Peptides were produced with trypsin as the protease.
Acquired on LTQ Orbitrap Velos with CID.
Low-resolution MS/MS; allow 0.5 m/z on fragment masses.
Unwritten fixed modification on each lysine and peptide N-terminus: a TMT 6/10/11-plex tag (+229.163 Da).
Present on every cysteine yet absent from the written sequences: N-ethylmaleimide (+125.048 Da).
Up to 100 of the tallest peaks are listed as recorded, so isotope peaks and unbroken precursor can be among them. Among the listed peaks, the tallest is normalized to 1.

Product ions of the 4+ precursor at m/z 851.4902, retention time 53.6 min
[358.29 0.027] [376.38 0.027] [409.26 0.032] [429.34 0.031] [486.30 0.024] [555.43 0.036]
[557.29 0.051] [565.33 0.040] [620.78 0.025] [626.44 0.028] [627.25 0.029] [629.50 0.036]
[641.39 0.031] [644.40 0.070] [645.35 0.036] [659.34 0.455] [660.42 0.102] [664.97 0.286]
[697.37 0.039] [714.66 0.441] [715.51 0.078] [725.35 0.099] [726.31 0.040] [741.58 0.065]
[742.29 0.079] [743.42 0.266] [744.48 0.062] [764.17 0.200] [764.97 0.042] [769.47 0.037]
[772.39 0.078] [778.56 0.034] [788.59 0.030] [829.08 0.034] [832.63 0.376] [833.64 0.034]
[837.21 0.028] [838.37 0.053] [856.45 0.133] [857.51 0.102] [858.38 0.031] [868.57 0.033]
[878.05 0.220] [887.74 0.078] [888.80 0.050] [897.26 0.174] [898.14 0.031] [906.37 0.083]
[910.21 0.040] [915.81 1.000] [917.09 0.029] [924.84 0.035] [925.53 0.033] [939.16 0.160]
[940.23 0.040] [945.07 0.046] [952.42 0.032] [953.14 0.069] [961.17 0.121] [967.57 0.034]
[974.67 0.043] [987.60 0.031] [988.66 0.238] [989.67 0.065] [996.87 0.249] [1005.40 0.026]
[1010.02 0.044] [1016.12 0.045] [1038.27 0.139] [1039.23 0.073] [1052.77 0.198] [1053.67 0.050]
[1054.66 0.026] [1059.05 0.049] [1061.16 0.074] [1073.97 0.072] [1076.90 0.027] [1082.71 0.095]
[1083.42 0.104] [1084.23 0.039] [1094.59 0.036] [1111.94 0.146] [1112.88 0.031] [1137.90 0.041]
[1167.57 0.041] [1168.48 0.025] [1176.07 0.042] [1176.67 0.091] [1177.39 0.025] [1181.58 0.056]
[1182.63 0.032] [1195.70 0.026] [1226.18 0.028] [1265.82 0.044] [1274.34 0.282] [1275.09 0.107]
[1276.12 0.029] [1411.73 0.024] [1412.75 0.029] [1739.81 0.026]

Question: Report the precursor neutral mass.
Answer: 3401.932 Da, which is the difference m/z − 1.00728 multiplied by 4.

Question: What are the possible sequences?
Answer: QAGASVLPVETEAQEHVVAQKLPGEK
Match confidence: 99%

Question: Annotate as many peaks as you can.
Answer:
915.81	b_22+++
659.34	y_4
714.66	y_9++
832.63	y_11++
664.97	y_14+++ or y_8++
1274.34	y_19++
743.42	b_6
996.87	y_14++
988.66	b_17++
878.05	b_21+++
764.17	y_10++
1052.77	b_9 or y_15-NH3++
897.26	y_12++
939.16	b_16++
1111.94	y_16++
1038.27	b_18++
856.45	b_7
961.17	y_13++
660.42	y_4 iso1
725.35	b_6-H2O
772.39	y_5
1061.16	y_15++
644.40	b_5
744.48	b_6 iso1
1181.58	b_10
557.29	b_4
645.35	b_5 iso1
1182.63	b_10 iso1
429.34	b_2
376.38	y_1
1739.81	b_15
1411.73	b_12
486.30	b_3

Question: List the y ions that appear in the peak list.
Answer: y1, y4, y5, y9, y10, y11, y12, y13, y14, y15, y16 and y19.

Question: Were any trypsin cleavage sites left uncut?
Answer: n = 1; after K21.

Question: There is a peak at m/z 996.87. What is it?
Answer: The peak at m/z 996.87 comes from y_14++, that is, the last 14 residues (AQEHVVAQKLPGEK), charge 2+.

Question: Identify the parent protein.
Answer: Band 4.1-like protein 2 (Epb41l2, O70318), residues 785 to 810.